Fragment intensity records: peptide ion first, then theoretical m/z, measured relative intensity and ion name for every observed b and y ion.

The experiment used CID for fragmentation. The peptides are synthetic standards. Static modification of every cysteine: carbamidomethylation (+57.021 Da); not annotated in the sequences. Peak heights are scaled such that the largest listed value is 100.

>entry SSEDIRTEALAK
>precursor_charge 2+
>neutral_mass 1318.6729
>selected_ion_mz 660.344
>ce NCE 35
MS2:
218.150, Intensität 11 y2
304.114, Intensität 1 b3
316.684, Intensität 1 y6^2
331.234, Intensität 6 y3
394.735, Intensität 1 y7^2
402.271, Intensität 17 y4
419.141, Intensität 9 b4
451.277, Intensität 100 y8^2
495.230, Intensität 4 b9^2
508.790, Intensität 17 y9^2
531.314, Intensität 2 y5
532.225, Intensität 3 b5
551.772, Intensität 4 b10^2
573.312, Intensität 8 y10^2
587.291, Intensität 4 b11^2
616.828, Intensität 4 y11^2
632.361, Intensität 7 y6
688.326, Intensität 6 b6
788.462, Intensität 7 y7
789.374, Intensität 5 b7
901.547, Intensität 17 y8
918.416, Intensität 31 b8
989.453, Intensität 30 b9
1016.573, Intensität 6 y9
1102.537, Intensität 57 b10
1145.616, Intensität 6 y10
1173.575, Intensität 67 b11
$$$$

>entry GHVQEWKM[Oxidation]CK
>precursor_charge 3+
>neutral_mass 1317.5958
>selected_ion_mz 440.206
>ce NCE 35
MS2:
147.113, Intensität 4 y1
154.075, Intensität 1 y2^2
195.088, Intensität 28 b2
276.132, Intensität 3 b5^2
294.156, Intensität 13 b3
307.143, Intensität 5 y2
369.172, Intensität 2 b6^2
384.680, Intensität 41 y5^2
422.215, Intensität 31 b4
449.202, Intensität 1 y6^2
454.179, Intensität 6 y3
513.231, Intensität 14 y7^2
551.257, Intensität 39 b5
562.765, Intensität 100 y8^2
582.274, Intensität 6 y4
631.294, Intensität 2 y9^2
737.337, Intensität 3 b6
768.353, Intensität 2 y5
865.432, Intensität 1 b7
897.396, Intensität 3 y6
1012.467, Intensität 1 b8
1025.454, Intensität 1 y7
$$$$

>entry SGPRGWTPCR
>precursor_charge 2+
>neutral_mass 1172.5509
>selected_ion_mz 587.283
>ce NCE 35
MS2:
175.119, Intensität 14 y1
228.122, Intensität 3 b5^2
242.114, Intensität 2 b3
321.161, Intensität 1 b6^2
335.150, Intensität 4 y2
360.168, Intensität 1 y5^2
388.679, Intensität 1 y6^2
398.215, Intensität 39 b4
420.212, Intensität 4 b8^2
432.202, Intensität 61 y3
455.236, Intensität 5 b5
500.227, Intensität 1 b9^2
515.256, Intensität 18 y8^2
533.250, Intensität 44 y4
543.767, Intensität 12 y9^2
641.315, Intensität 17 b6
719.329, Intensität 18 y5
742.363, Intensität 84 b7
776.351, Intensität 100 y6
839.416, Intensität 1 b8
932.452, Intensität 2 y7
999.447, Intensität 36 b9
$$$$

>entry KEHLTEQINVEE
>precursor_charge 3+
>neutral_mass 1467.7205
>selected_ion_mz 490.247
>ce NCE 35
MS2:
148.060, Intensität 16 y1
198.106, Intensität 1 b3^2
258.145, Intensität 1 b2
277.103, Intensität 6 y2
305.171, Intensität 1 b5^2
369.693, Intensität 1 b6^2
376.171, Intensität 2 y3
395.204, Intensität 1 b3
433.722, Intensität 2 b7^2
490.214, Intensität 1 y4
490.264, Intensität 1 b8^2
508.288, Intensität 1 b4
547.285, Intensität 11 b9^2
596.820, Intensität 49 b10^2
603.298, Intensität 1 y5
606.299, Intensität 5 y10^2
609.336, Intensität 1 b5
661.341, Intensität 100 b11^2
670.820, Intensität 1 y11^2
731.357, Intensität 1 y6
738.378, Intensität 2 b6
860.400, Intensität 1 y7
866.437, Intensität 1 b7
961.447, Intensität 1 y8
979.521, Intensität 1 b8
1093.564, Intensität 1 b9
1192.632, Intensität 1 b10
$$$$

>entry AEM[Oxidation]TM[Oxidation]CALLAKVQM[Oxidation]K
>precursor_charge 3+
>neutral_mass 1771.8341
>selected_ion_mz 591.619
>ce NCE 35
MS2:
201.087, Intensität 6 b2
261.141, Intensität 1 y4^2
294.148, Intensität 1 y2
325.189, Intensität 1 y5^2
348.122, Intensität 3 b3
360.707, Intensität 1 y6^2
417.249, Intensität 3 y7^2
422.207, Intensität 1 y3
449.170, Intensität 1 b4
473.791, Intensität 2 y8^2
509.310, Intensität 3 y9^2
521.275, Intensität 3 y4
596.205, Intensität 1 b5
626.790, Intensität 1 b11^2
649.370, Intensität 2 y5
662.843, Intensität 13 y11^2
676.325, Intensität 1 b12^2
713.367, Intensität 56 y12^2
720.407, Intensität 3 y6
740.354, Intensität 1 b13^2
756.236, Intensität 1 b6
786.884, Intensität 100 y13^2
813.872, Intensität 1 b14^2
827.273, Intensität 1 b7
833.491, Intensität 2 y7
851.406, Intensität 1 y14^2
940.357, Intensität 1 b8
946.575, Intensität 1 y8
1017.612, Intensität 1 y9
1053.441, Intensität 1 b9
1124.479, Intensität 1 b10
1177.643, Intensität 1 y10
1252.573, Intensität 1 b11
1324.679, Intensität 1 y11
1351.642, Intensität 1 b12
$$$$

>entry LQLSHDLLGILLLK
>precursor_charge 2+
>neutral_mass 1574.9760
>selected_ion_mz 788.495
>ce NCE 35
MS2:
242.150, Intensität 12 b2
260.197, Intensität 8 y2
355.234, Intensität 10 b3
373.281, Intensität 11 y3
385.281, Intensität 1 y7^2
404.222, Intensität 1 b7^2
442.266, Intensität 8 b4
486.365, Intensität 33 y4
489.274, Intensität 6 b9^2
499.336, Intensität 1 y9^2
545.816, Intensität 25 b10^2
567.866, Intensität 28 y10^2
579.325, Intensität 14 b5
599.449, Intensität 7 y5
602.358, Intensität 30 b11^2
611.382, Intensität 21 y11^2
656.471, Intensität 39 y6
658.900, Intensität 15 b12^2
667.924, Intensität 100 y12^2
694.352, Intensität 23 b6
715.443, Intensität 2 b13^2
731.953, Intensität 11 y13^2
769.555, Intensität 30 y7
807.436, Intensität 14 b7
882.639, Intensität 30 y8
920.520, Intensität 23 b8
977.541, Intensität 21 b9
997.666, Intensität 49 y9
1090.625, Intensität 54 b10
1134.724, Intensität 41 y10
1203.710, Intensität 37 b11
1221.757, Intensität 60 y11
1316.794, Intensität 26 b12
1334.841, Intensität 39 y12
1429.878, Intensität 15 b13
1462.899, Intensität 1 y13
$$$$

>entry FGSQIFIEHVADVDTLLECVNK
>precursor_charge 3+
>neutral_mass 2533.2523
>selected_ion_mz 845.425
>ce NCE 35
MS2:
261.156, Intensität 7 y2
292.129, Intensität 1 b3
325.152, Intensität 3 y5^2
360.224, Intensität 5 y3
381.694, Intensität 2 y6^2
420.188, Intensität 4 b4
438.236, Intensität 3 y7^2
520.255, Intensität 39 y4
530.267, Intensität 2 b9^2
533.272, Intensität 10 b5
546.274, Intensität 2 y9^2
579.801, Intensität 4 b10^2
615.319, Intensität 14 b11^2
649.297, Intensität 79 y5
653.321, Intensität 4 y11^2
672.833, Intensität 40 b12^2
680.340, Intensität 10 b6
688.840, Intensität 4 y12^2
722.367, Intensität 42 b13^2
738.374, Intensität 6 y13^2
762.381, Intensität 100 y6
779.880, Intensität 54 b14^2
793.424, Intensität 6 b7
806.904, Intensität 10 y14^2
830.404, Intensität 51 b15^2
871.425, Intensität 9 y15^2
875.466, Intensität 25 y7
886.946, Intensität 73 b16^2
922.467, Intensität 5 b8
927.967, Intensität 12 y16^2
943.488, Intensität 67 b17^2
976.513, Intensität 27 y8
1001.501, Intensität 46 y17^2
1008.010, Intensität 64 b18^2
1058.043, Intensität 21 y18^2
1059.526, Intensität 10 b9
1088.025, Intensität 13 b19^2
1091.540, Intensität 45 y9
1122.073, Intensität 3 y19^2
1137.559, Intensität 55 b20^2
1158.594, Intensität 7 b10
1165.589, Intensität 9 y20^2
1190.609, Intensität 8 y10
1194.581, Intensität 58 b21^2
1229.631, Intensität 5 b11
1305.635, Intensität 11 y11
1344.658, Intensität 9 b12
1376.673, Intensität 6 y12
1443.727, Intensität 11 b13
1475.741, Intensität 1 y13
1558.754, Intensität 3 b14
1612.800, Intensität 1 y14
1659.801, Intensität 1 b15
1741.843, Intensität 1 y15
1772.885, Intensität 1 b16
1885.969, Intensität 1 b17
$$$$

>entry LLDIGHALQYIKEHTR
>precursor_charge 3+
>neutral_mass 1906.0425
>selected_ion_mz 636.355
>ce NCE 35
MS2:
207.116, Intensität 1 y3^2
227.175, Intensität 5 b2
276.167, Intensität 1 y2
325.187, Intensität 1 b6^2
335.685, Intensität 1 y5^2
342.202, Intensität 13 b3
392.227, Intensität 3 y6^2
413.226, Intensität 3 y3
417.248, Intensität 1 b8^2
455.286, Intensität 4 b4
481.277, Intensität 1 b9^2
512.308, Intensität 3 b5
537.788, Intensität 2 y8^2
542.268, Intensität 8 y4
562.809, Intensität 2 b10^2
594.330, Intensität 6 y9^2
619.351, Intensität 10 b11^2
629.849, Intensität 10 y10^2
649.367, Intensität 1 b6
670.363, Intensität 8 y5
683.398, Intensität 1 b12^2
698.378, Intensität 19 y11^2
720.404, Intensität 3 b7
726.889, Intensität 55 y12^2
783.431, Intensität 25 y13^2
783.447, Intensität 25 y6
816.449, Intensität 4 b14^2
840.944, Intensität 100 y14^2
866.973, Intensität 2 b15^2
897.487, Intensität 8 y15^2
946.510, Intensität 6 y7
961.547, Intensität 3 b9
1074.569, Intensität 1 y8
1124.610, Intensität 3 b10
1187.653, Intensität 1 y9
1237.694, Intensität 2 b11
1258.690, Intensität 1 y10
1365.789, Intensität 1 b12
1452.771, Intensität 1 y12
$$$$

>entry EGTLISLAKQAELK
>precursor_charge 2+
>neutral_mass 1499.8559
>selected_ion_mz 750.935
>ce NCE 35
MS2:
260.197, Intensität 12 y2
288.119, Intensität 4 b3
389.239, Intensität 2 y3
394.237, Intensität 1 y7^2
401.203, Intensität 6 b4
457.271, Intensität 2 b9^2
460.277, Intensität 6 y4
494.295, Intensität 2 y9^2
514.287, Intensität 5 b5
521.301, Intensität 1 b10^2
550.837, Intensität 8 y10^2
556.819, Intensität 1 b11^2
588.335, Intensität 13 y5
601.319, Intensität 2 b6
607.379, Intensität 15 y11^2
621.340, Intensität 2 b12^2
657.903, Intensität 8 y12^2
677.882, Intensität 2 b13^2
686.414, Intensität 21 y13^2
714.403, Intensität 2 b7
716.430, Intensität 23 y6
785.440, Intensität 4 b8
787.467, Intensität 34 y7
900.551, Intensität 21 y8
913.535, Intensität 3 b9
987.583, Intensität 100 y9
1041.594, Intensität 5 b10
1100.667, Intensität 26 y10
1112.631, Intensität 7 b11
1213.751, Intensität 3 y11
1241.674, Intensität 27 b12
1314.799, Intensität 1 y12
1354.758, Intensität 9 b13
1371.821, Intensität 1 y13
$$$$

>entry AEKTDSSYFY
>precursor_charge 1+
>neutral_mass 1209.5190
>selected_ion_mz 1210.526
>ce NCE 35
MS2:
430.230, Intensität 4 b4
492.213, Intensität 2 y3
545.257, Intensität 22 b5
579.245, Intensität 3 y4
632.289, Intensität 14 b6
666.277, Intensität 7 y5
719.321, Intensität 16 b7
781.304, Intensität 2 y6
882.352, Intensität 59 y7
882.384, Intensität 59 b8
1010.447, Intensität 34 y8
1029.452, Intensität 100 b9
1139.489, Intensität 2 y9
$$$$

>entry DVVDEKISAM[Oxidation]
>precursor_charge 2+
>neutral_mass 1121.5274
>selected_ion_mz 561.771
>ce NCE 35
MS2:
166.053, Intensität 5 y1
215.103, Intensität 45 b2
237.090, Intensität 18 y2
283.154, Intensität 1 y5^2
314.171, Intensität 24 b3
324.122, Intensität 14 y3
347.676, Intensität 1 y6^2
400.213, Intensität 1 b7^2
405.189, Intensität 1 y7^2
429.198, Intensität 9 b4
437.206, Intensität 12 y4
443.729, Intensität 1 b8^2
454.723, Intensität 82 y8^2
479.248, Intensität 1 b9^2
504.258, Intensität 1 y9^2
558.241, Intensität 1 b5
565.301, Intensität 14 y5
686.336, Intensität 7 b6
694.344, Intensität 27 y6
799.420, Intensität 21 b7
809.371, Intensität 100 y7
886.452, Intensität 32 b8
908.439, Intensität 98 y8
957.489, Intensität 17 b9
1007.508, Intensität 1 y9
$$$$

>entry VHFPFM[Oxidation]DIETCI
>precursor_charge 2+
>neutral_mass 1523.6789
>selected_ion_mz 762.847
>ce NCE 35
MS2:
237.135, Intensität 4 b2
292.133, Intensität 35 y2
384.203, Intensität 16 b3
388.183, Intensität 1 b6^2
393.180, Intensität 34 y3
481.256, Intensität 1 b4
502.239, Intensität 6 b8^2
522.223, Intensität 15 y4
566.760, Intensität 8 b9^2
617.284, Intensität 33 b10^2
628.324, Intensität 12 b5
635.307, Intensität 10 y5
697.299, Intensität 91 b11^2
713.312, Intensität 1 y11^2
750.334, Intensität 10 y6
775.360, Intensität 14 b6
890.387, Intensität 14 b7
897.369, Intensität 8 y7
1003.471, Intensität 79 b8
1044.438, Intensität 1 y8
1132.513, Intensität 100 b9
1141.490, Intensität 12 y9
1233.561, Intensität 59 b10
1288.559, Intensität 8 y10
1393.592, Intensität 4 b11
$$$$